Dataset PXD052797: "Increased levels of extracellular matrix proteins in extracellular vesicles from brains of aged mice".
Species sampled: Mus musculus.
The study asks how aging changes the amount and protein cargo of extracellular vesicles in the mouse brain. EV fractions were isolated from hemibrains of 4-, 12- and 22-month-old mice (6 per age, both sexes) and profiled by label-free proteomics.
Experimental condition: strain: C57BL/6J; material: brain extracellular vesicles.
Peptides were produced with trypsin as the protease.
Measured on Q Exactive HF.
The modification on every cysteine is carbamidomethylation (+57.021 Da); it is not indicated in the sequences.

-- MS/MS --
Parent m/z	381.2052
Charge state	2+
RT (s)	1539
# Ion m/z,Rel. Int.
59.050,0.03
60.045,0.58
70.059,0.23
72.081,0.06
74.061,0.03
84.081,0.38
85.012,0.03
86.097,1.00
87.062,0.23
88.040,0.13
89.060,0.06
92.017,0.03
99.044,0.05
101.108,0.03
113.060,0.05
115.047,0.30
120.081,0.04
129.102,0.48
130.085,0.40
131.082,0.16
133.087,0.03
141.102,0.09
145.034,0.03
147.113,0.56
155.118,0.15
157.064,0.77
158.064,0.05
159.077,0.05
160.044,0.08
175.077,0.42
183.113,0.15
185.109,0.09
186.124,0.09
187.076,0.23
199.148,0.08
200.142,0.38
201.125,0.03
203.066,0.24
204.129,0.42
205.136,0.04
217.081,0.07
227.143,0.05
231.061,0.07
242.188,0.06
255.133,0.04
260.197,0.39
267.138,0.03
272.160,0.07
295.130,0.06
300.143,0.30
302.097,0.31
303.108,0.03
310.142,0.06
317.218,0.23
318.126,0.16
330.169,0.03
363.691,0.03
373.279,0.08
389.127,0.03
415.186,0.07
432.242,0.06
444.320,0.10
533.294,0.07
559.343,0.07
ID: SDDALLK
Assignment confidence: secure
Alternatives: none
PTMs: none | Chemical formula: C32H56N8O13 | Mass error: -1.1 ppm | Explained intensity: 44% | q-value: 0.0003 | Residues whose order the peaks leave open: S1-D2
Interpreted peaks: 60.05 [a1], 84.08 [Imm-K-NH3], 86.10 [Imm-L/I], 88.04 [Imm-D], 101.11 [Imm-K], 129.10 [y1-H2O], 130.09 [y1-NH3], 147.11 [y1], 203.07 [b2], 260.20 [y2], 302.10 [internal DDA], 373.28 [y3], 389.13 [b4], 444.32 [y4], 559.34 [y5]